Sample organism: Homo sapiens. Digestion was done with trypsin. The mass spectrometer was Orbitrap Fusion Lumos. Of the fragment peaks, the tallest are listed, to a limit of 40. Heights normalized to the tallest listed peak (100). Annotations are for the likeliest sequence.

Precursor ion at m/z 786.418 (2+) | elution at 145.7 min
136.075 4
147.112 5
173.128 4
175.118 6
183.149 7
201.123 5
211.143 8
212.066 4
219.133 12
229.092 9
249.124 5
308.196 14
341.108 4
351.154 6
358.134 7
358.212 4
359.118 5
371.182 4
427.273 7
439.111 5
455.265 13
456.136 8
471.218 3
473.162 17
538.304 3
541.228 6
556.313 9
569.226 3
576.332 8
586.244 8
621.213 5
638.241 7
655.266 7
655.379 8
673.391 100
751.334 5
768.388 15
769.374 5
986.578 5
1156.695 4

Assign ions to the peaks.
219.13 is y2 | 576.33 is y5 | 673.39 is y6 | 229.09 is b2 | 358.13 is b3 | 473.16 is b4 | 586.24 is b5 | 201.12 is y2-H2O | 655.38 is y6-H2O | 212.07 is b2-NH3 | 341.11 is b3-NH3 | 456.14 is b4-NH3 | 655.27 is b6-H2O | 183.15 is IP-CO internal | 211.14 is IP internal | 249.12 is FT internal | 308.20 is IPP internal | 358.21 is PLF internal | 359.12 is NED internal | 455.27 is PPLF internal | 556.31 is PPLFT internal

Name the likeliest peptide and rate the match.
NNEDISIIPPLFTV, very strong

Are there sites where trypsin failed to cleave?
Missed sites: 0.